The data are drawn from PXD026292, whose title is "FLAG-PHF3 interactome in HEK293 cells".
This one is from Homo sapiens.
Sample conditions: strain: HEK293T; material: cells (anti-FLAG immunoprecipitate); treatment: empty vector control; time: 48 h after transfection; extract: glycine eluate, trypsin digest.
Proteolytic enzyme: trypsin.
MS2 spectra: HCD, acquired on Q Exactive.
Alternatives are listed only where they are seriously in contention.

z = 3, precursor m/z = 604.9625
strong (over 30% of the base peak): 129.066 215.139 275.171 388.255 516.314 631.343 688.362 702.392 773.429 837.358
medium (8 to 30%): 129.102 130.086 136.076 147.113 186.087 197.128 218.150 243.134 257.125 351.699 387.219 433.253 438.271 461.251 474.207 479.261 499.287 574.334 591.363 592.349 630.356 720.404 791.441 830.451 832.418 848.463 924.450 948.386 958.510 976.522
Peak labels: 129.066 -> int AG, 129.102 -> y_1-18, 130.086 -> y_1-17, 147.113 -> y_1, 186.087 -> int GQ, 215.139 -> a_2, 218.150 -> y_2, 243.134 -> b_2, 257.125 -> int QAG, 275.171 -> y_3, 351.699 -> b_6-18^2, 387.219 -> b_7-18^2, 388.255 -> y_4, 461.251 -> b_4-18, 479.261 -> b_4, 499.287 -> y_5-17, 516.314 -> y_5, 574.334 -> b_5-18, 592.349 -> b_5, 631.343 -> y_6, 688.362 -> y_7, 702.392 -> b_6-18, 720.404 -> b_6, 773.429 -> b_7-18, 791.441 -> b_7, 830.451 -> b_8-18, 837.358 -> y_8, 848.463 -> b_8, 948.386 -> y_9-17, 958.510 -> b_9-18, 976.522 -> b_9
Candidate sequences:
1. EIVHIQAGQC[Methylthio]GN[Deamidated]QIGAK: possible
2. EIVHLQAGQC[Methylthio]GN[Deamidated]QIGAK: possible
I/L variants: identical fragment masses.